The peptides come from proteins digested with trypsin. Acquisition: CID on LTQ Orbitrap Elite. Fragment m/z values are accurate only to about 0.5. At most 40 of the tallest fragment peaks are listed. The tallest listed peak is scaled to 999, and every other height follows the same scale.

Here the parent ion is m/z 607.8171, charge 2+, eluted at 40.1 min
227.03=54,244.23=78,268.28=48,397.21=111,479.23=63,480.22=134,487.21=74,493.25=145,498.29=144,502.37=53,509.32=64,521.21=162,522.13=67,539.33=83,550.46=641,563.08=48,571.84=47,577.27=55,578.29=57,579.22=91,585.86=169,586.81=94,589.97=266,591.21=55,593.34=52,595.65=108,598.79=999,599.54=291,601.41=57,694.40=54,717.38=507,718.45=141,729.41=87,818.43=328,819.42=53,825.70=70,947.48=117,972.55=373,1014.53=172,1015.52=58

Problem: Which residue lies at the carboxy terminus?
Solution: It is arginine (R).

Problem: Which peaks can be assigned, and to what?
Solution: 268.28 (b(3)); 397.21 (b(4)); 480.22 (b(5)-H2O); 498.29 (b(5)); 521.21 (y(5)); 522.13 (y(5) isotope); 577.27 (b(6)-H2O); 578.29 (b(6)-NH3); 579.22 (y(11)++); 598.79 (p-H2O++); 694.40 (b(7)); 717.38 (y(7)); 718.45 (y(7) isotope); 818.43 (y(8)); 819.42 (y(8) isotope); 947.48 (y(9))

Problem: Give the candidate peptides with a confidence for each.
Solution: GPLETPVGTGMR
Estimated probability: 99%

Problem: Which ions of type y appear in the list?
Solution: y5, y7, y8, y9 and y11.

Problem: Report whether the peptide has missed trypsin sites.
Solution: The peptide contains none.

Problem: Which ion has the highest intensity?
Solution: That's p-H2O++ at m/z 598.79, in other words the whole peptide after loss of water.